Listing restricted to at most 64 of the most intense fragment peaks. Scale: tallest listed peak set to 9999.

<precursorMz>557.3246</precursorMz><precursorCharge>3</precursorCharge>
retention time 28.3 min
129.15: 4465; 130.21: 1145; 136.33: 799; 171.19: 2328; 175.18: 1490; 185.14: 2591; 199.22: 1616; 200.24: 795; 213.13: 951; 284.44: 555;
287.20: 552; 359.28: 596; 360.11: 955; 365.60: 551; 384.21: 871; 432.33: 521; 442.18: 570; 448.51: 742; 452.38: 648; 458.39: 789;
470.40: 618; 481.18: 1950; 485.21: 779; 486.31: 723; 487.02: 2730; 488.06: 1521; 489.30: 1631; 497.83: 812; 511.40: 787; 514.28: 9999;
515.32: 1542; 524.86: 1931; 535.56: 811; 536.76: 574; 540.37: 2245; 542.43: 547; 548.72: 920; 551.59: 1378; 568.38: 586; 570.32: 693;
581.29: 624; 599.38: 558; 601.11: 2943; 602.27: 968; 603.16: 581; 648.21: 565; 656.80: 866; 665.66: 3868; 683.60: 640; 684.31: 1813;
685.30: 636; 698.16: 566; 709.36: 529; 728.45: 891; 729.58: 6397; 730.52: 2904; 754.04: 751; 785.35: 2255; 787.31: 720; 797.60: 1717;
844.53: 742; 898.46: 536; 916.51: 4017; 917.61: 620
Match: VLKETGAGAIKLEGGAR
Certainty: 99%
Modified residues: none; Calculated monoisotopic mass: 1668.9523 Da; Precursor error: -0.2 ppm; Bonds covered: 8 of 16; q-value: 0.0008; From protein: 3-methyl-2-oxobutanoate hydroxymethyltransferase (panB, A9W3L5); Organism: Methylorubrum extorquens; Measured neutral mass: 1668.952 Da; Stretches of unproven order: V1-L2, T5-I10, K11-L12, G15-A16
Labelled peaks:
m/z 175.18: y1
m/z 360.11: y4
m/z 489.30: y5
m/z 730.52: y7
m/z 601.11: y13++
m/z 665.66: y14++
m/z 729.58: y15++
m/z 213.13: b2
m/z 171.19: b3++
m/z 470.40: b4
m/z 684.31: b14++
m/z 452.38: b4-H2O
m/z 185.14: a2
m/z 551.59: prec-H2O+++

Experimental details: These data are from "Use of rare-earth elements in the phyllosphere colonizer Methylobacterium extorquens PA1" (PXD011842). Material from Methylorubrum extorquens PA1 was analysed. The proteins underwent trypsin digestion. Fragmentation by HCD; spectra measured on Orbitrap Fusion. Low-resolution MS/MS; allow 0.5 m/z on fragment masses.